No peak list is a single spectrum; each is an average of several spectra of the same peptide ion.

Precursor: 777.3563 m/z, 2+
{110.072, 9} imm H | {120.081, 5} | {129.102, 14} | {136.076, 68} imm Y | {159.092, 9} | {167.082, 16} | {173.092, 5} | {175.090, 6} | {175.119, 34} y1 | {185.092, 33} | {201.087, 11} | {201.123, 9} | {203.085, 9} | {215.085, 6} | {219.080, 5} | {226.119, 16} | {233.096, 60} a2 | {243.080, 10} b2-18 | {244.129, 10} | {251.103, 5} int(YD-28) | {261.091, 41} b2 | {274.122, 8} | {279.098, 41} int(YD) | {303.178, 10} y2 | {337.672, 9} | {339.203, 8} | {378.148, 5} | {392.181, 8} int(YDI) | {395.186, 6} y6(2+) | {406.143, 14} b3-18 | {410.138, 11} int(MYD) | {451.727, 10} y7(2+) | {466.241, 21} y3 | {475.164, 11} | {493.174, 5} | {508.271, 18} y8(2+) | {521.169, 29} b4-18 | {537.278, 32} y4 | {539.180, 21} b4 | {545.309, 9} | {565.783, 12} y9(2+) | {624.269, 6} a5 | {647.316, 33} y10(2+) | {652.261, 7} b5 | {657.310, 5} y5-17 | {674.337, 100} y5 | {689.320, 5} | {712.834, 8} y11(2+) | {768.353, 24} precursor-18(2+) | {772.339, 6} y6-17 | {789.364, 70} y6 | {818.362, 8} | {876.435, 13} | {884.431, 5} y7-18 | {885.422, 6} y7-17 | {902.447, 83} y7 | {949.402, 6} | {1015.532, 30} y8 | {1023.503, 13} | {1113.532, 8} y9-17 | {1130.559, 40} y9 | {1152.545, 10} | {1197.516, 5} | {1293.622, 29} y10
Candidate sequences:
- EMYDILDHAYQR [confident, 99%]
Chemical formula: C68H100N18O22S | Cleavages seen: 11 of 11 | Residues the ladder does not order: none

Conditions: Organism(s): Escherichia coli. The data were collected using HCD fragmentation.